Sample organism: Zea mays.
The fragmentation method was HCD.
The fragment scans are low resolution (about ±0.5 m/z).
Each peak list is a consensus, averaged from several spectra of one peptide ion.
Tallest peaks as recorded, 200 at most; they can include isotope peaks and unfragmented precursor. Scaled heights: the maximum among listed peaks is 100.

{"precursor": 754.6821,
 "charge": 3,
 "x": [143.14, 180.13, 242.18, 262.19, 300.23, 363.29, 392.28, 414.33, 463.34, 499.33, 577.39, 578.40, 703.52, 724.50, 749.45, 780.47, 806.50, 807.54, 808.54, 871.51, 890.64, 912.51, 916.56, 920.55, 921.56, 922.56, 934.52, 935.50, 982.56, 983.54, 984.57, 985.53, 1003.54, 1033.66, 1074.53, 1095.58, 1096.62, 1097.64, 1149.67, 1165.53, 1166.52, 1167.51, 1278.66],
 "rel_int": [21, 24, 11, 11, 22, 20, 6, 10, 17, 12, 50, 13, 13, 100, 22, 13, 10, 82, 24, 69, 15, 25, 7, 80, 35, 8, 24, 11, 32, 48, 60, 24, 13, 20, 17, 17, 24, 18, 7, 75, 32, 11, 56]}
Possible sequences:
1) DGYYIHGQC(cam)AIIM(ox)FDVTSR | firm, 99%
Modified residues: carbamidomethylation on C9 and oxidation on M13
Elemental formula: C99H148N26O31S2
Explained intensity: 49%
Cleavages seen: 11 of 18
Order taken from the database: D1-Y4, I5-H6, C9-A10, D15-V16, S18-R19
Fragment assignments: y2 262.19, y3 363.29, b4 499.33, y5 577.39, y5 M+1 578.40, y6 724.50, b6 749.45, b7 806.50, y7 871.51, b8-18 916.56, b8 934.52, b8 M+1 935.50, y8 984.57, y8 M+1 985.53, b10 1165.53, b10 M+1 1166.52, b11 1278.66